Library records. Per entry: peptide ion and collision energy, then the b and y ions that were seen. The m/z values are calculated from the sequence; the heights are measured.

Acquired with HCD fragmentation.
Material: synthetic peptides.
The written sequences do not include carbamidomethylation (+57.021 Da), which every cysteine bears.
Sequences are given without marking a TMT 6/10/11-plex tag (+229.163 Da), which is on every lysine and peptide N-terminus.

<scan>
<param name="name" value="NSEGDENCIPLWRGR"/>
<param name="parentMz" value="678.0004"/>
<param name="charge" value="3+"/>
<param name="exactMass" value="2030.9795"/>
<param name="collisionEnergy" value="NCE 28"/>
<mass_to_charge>175.119 232.140 344.213 392.732 431.245 449.275 529.290 560.288 574.321 586.311 617.309 650.833 732.336 736.857 784.458 844.894 861.379 929.441 975.422 1135.452 1248.536</mass_to_charge>
<rel>19 12 19 56 12 12 6 31 6 31 19 94 100 19 94 12 56 19 56 38 12</rel>
<label>"y1" "y2" "b1" "y6^2+" "b2" "y7^2+" "y8^2+" "b3" "y4" "y9^2+" "b4" "y10^2+" "b5" "y12^2+" "y6" "y14^2+" "b6" "b14^2+" "b7" "b8" "b9"</label>
</scan>

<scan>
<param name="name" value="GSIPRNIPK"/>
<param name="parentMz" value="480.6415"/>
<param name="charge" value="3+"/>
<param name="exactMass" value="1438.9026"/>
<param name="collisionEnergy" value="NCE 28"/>
<mass_to_charge>237.168 287.192 370.734 374.224 376.276 427.756 473.328 477.308 484.298 487.308 532.824 533.850 577.366 586.413 700.456</mass_to_charge>
<rel>27 1 56 5 16 37 100 10 24 36 4 6 3 11 14</rel>
<label>"y2^2+" "b1" "b5^2+" "b2" "y1" "b6^2+" "y2" "y6^2+" "b7^2+" "b3" "b8^2+" "y7^2+" "y8^2+" "y3" "y4"</label>
</scan>

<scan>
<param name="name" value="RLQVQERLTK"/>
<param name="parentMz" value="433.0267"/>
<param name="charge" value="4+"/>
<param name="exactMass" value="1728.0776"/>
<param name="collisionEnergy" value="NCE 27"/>
<mass_to_charge>193.639 239.165 314.211 363.745 373.758 376.276 380.566 418.261 427.774 438.279 451.944 477.323 492.295 499.355 502.309 551.843 570.346 590.407 615.872 672.414</mass_to_charge>
<rel>6 6 5 8 31 52 58 38 27 34 14 64 38 11 100 36 8 19 9 6</rel>
<label>"b1^2+" "y2^2+" "b3^2+" "b4^2+" "y4^2+" "y1" "b7^3+" "b8^3+" "b5^2+" "y5^2+" "b9^3+" "y2" "b6^2+" "b2" "y6^2+" "y7^2+" "b7^2+" "y3" "y8^2+" "y9^2+"</label>
</scan>